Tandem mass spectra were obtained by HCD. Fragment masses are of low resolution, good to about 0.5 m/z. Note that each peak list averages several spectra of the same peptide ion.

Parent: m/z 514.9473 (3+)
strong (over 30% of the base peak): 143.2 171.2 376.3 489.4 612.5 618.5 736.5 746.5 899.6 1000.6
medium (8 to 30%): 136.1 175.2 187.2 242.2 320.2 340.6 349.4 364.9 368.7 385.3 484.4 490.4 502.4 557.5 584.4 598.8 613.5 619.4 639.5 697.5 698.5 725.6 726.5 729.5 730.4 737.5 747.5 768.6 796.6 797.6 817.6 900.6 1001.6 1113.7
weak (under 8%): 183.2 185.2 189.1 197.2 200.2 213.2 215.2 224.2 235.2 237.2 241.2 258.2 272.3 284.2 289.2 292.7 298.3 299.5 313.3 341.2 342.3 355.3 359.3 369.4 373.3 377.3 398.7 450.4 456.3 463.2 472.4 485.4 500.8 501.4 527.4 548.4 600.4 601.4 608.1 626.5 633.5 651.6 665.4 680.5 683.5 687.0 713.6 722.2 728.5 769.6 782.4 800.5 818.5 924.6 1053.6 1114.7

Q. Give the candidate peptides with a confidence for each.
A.
* VAASTLTYPHEVVR	0.99

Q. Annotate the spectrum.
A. 736.5 y6, 1000.6 y8, 143.2 a2, 899.6 y7, 171.2 b2, 737.5 y6 iso1, 368.7 y6²⁺, 175.2 y1, 242.2 b3, 1001.6 y8 iso1, 320.2 y5²⁺, 1113.7 y9, 484.4 y4-H2O, 639.5 y5, 900.6 y7 iso1, 187.2 y3²⁺, 502.4 y4, 557.5 y9²⁺, 136.1 immonium Y, 687.0 y12²⁺, 608.1 y10²⁺, 373.3 y3, 450.4 y7²⁺, 651.6 y11²⁺, 355.3 y3-H2O, 1114.7 y9 iso1, 224.2 b3-H2O

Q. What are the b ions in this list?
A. b2 and b3.

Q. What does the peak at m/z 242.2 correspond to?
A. m/z 242.2 is b3: the first 3 residues (VAA), charge 1+.

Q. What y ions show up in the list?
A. y1, y3, y4, y5, y6, y7, y8, y9, y10, y11 and y12.